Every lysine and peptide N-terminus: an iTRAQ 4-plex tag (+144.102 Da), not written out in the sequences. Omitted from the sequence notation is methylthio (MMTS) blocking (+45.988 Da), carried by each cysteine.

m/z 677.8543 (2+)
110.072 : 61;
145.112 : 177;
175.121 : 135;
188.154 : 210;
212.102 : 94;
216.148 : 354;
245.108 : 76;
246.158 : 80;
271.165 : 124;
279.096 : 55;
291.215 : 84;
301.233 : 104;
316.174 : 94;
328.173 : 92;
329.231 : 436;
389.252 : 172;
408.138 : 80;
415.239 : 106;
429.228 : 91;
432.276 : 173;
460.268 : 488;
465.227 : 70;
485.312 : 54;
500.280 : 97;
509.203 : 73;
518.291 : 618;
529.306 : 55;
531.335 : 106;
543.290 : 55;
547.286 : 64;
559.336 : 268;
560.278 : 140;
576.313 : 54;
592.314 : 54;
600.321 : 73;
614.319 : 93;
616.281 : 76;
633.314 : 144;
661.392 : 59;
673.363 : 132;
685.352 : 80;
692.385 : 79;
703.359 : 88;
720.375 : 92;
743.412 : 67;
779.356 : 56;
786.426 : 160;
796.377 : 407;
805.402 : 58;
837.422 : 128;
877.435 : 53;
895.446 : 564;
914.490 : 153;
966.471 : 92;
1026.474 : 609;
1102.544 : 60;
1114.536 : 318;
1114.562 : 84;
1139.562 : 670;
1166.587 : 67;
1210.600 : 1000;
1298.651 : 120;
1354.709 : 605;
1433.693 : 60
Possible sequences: {"ALMVYDETLR": "99%"}
Modified residues: only the fixed ones
Elemental formula: C57[13C]3H99N14[15N]O18S
Monoisotopic mass: 1353.7084 Da
Precursor mass error: -10.6 ppm
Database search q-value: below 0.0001
Protein: Small ribosomal subunit protein uS9 (rpsI, A0A2W1KH04)
Position in protein: 84-93
Species: Acidithiobacillus ferrooxidans
Precursor neutral mass: 1353.694 Da
Fragment annotation: y1 175.121; y3 389.252; y4 518.291; y5 633.314; y6 796.377; y7 895.446; y8 1026.474; y9 1139.562; b1 216.148; b2 329.231; b3 460.268; b4 559.336; b6 837.422; b7 966.471; y4-H2O 500.280; y5-NH3 616.281; y6-NH3 779.356; y7-H2O 877.435; a1 188.154; a2 301.233; a3 432.276; p 1354.709; YD internal 279.096; YDE internal 408.138; MVYD internal 509.203

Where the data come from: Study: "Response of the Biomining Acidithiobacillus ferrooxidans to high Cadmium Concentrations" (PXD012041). The sample material stems from Acidithiobacillus ferrooxidans ATCC 53993. Cells washed, sonicated; proteins precipitated, reduced (TCEP), alkylated (MMTS), trypsin-digested, iTRAQ 4-plex labelled (114 control, 115 adapted 100 mM CdSO4, 116 75 mM CdSO4 shock), pooled; nanoLC C18 250 min gradient, TripleTOF 5600 IDA. Experimental condition: strain: ATCC 53993; material: cells; itraq mix: control (114), adapted to 100 mM CdSO4 (115), 60 min shock in 75 mM CdSO4 (116). Digested with trypsin. Spectrometer: TripleTOF 5600.